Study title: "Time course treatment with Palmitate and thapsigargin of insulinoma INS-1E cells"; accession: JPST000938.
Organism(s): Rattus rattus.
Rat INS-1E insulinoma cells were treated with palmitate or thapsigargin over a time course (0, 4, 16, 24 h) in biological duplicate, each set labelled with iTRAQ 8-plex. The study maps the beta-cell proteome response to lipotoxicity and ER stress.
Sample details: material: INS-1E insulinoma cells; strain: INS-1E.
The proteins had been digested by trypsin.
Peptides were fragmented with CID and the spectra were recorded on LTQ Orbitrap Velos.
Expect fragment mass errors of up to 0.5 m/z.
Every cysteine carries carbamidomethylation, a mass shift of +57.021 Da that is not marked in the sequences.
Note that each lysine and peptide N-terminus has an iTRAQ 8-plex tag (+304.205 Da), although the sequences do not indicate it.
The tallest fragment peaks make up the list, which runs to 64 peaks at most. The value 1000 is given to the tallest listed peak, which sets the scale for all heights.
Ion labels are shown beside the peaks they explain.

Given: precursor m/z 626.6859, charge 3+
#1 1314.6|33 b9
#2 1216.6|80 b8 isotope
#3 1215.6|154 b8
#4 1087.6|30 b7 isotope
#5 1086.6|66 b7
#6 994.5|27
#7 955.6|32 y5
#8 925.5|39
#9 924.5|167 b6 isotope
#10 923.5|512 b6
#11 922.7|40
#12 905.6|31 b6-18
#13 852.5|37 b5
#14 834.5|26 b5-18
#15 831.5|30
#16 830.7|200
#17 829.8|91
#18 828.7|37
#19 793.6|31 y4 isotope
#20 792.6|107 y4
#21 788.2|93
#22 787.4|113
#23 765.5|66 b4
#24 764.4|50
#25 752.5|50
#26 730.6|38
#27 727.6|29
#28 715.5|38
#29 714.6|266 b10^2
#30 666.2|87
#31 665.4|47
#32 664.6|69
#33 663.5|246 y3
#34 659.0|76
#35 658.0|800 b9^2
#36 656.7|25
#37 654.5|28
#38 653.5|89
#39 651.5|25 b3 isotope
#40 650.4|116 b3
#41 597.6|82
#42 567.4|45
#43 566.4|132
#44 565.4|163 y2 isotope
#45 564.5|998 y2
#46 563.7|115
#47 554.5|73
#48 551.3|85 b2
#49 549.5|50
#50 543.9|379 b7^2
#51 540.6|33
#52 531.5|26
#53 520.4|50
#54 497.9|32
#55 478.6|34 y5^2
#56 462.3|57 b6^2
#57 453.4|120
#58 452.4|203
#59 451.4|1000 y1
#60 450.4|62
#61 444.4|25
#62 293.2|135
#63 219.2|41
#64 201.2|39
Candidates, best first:
- M[+15.9949]VVDSAYEVIK - confident, 99%
Molecular formula: C70[13C]14H140N18[15N]2O25S
Precursor error: -3.8 ppm
Share of listed intensity explained: 68%
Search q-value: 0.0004
Residues the ladder does not order: M1-V2